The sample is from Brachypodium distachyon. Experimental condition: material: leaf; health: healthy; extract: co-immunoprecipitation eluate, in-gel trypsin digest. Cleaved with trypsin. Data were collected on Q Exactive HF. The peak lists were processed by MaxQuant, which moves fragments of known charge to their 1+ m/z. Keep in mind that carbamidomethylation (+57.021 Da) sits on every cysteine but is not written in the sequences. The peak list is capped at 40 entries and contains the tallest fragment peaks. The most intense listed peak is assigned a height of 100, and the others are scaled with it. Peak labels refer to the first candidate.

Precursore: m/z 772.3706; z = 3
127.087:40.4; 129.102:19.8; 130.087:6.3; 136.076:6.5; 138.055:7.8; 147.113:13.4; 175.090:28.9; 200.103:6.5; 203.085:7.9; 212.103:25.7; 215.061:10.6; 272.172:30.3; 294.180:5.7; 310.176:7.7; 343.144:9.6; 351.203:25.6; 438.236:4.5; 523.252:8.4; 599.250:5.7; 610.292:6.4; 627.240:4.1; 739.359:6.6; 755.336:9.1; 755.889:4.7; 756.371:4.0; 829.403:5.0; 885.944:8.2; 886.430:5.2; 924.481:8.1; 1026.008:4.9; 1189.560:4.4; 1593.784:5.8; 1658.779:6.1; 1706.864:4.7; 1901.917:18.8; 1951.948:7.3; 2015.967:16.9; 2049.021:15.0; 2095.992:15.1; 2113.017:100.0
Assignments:
  129.10 y1-H2O
  130.09 y1-NH3
  136.08 imm Y
  147.11 y1
  175.09 a2
  200.10 int AGA
  203.09 b2
  212.10 int PN
  310.18 y2
  343.14 int MPN
  438.24 y4
  739.36 y7
  755.89 y14²⁺
  829.40 y15²⁺
  885.94 y16²⁺
  924.48 y9
  1901.92 y17
  2015.97 y18
  2049.02 y19-CH4SO
  2095.99 y19-NH3
  2113.02 y19
Sequence: AMPNMLM(+15.99)FRPADGKETAGAYK, high, 99%
Formula: C100H159N27O30S3 | Intensity explained: 63% | Source protein: transketolase (LOC100837200, I1H1V5) | Protein positions: 563-583 | Taxon: Brachypodium distachyon | Neutral mass: 2314.090 Da | Order not shown by the fragments: A1-M2, F8-D12, G13-K14, E15-A17, G18-A19